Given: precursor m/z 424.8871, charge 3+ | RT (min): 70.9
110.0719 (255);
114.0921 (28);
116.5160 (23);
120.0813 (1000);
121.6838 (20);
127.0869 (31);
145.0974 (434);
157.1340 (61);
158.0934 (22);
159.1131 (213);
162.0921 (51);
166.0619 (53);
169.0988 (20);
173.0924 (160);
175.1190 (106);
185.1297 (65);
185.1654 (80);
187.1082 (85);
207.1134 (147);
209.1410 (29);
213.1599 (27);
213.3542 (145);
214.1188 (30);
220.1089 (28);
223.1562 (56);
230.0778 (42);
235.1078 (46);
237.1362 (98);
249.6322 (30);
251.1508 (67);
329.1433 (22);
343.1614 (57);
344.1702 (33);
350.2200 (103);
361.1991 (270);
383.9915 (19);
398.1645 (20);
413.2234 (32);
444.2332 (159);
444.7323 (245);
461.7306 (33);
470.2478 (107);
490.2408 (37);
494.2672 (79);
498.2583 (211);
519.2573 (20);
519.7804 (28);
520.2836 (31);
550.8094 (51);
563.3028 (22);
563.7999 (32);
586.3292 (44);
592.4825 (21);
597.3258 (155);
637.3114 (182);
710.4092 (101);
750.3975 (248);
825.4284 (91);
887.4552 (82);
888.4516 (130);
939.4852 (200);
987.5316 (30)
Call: FSVNDLVHWR (very high)
Mods: none; Molecular formula: C59H85N17O15; Error: -1.3 ppm; Cleavages seen: 9 of 9; Protein match: Reticulon (rtn3, Q7ZUD6); Protein positions: 30-39; Organism: Danio rerio; Measured neutral mass: 1271.639 Da; Residues the ladder does not order: none
Labelled peaks: 120.0813 imm(F), 361.1991 y2, 110.0719 imm(H), 159.1131 int. SV-CO, 498.2583 y3, 939.4852 y7, 597.3258 y4, 207.1134 a2, 470.2478 y7(2+), 175.1190 y1, 350.2200 int. LVH, 710.4092 y5, 237.1362 int. VH, 825.4284 y6, 187.1082 int. SV, 185.1654 int. LV-CO, 343.1614 int. NDL, 235.1078 b2, 230.0778 int. ND, 344.1702 y2-NH3, 461.7306 y7-NH3(2+), 413.2234 y6(2+), 520.2836 y8(2+) M+1, 214.1188 int. VN, 249.6322 y3(2+), 209.1410 int. VH-CO, 519.7804 y8(2+), 213.1599 int. LV, 563.3028 y9(2+), 158.0934 y1-NH3, 169.0988 int. SV-H2O
Probable co-eluting peptide: TAIVHLFEWR, charge 3, m/z 424.57; its peaks: 173.0924 b2, 490.2408 y3, 637.3114 y4, 750.3975 y5, 887.4552 y6

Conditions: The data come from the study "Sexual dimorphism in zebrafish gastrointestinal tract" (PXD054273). organism=Danio rerio. Sample details: material: gastrointestinal tract. The proteins had been digested by trypsin. MS/MS on Q Exactive HF, fragmentation by HCD.